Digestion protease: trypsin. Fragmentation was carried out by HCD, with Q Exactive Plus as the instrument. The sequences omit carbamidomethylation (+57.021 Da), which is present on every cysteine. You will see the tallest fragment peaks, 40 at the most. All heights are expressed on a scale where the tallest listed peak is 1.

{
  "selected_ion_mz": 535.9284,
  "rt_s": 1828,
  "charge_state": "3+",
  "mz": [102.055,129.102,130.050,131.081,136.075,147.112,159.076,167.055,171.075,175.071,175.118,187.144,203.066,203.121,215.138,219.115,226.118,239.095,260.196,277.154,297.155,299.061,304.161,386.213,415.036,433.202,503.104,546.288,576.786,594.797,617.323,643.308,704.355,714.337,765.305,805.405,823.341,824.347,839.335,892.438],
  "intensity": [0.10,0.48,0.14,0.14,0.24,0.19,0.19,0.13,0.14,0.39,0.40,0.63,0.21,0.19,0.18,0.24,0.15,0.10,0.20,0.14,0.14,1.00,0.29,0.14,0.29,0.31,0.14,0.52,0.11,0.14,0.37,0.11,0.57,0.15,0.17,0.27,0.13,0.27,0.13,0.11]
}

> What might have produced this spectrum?
DSSKPQASTSALEER
How sure: almost certain

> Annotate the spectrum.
[(175.12, "y1"), (304.16, "y2"), (433.20, "y3"), (546.29, "y4"), (617.32, "y5"), (704.36, "y6"), (805.41, "y7"), (892.44, "y8"), (594.80, "y11++"), (203.07, "b2"), (643.31, "b6"), (714.34, "b7"), (175.07, "a2"), (297.16, "internal-PQA"), (102.06, "imm E")]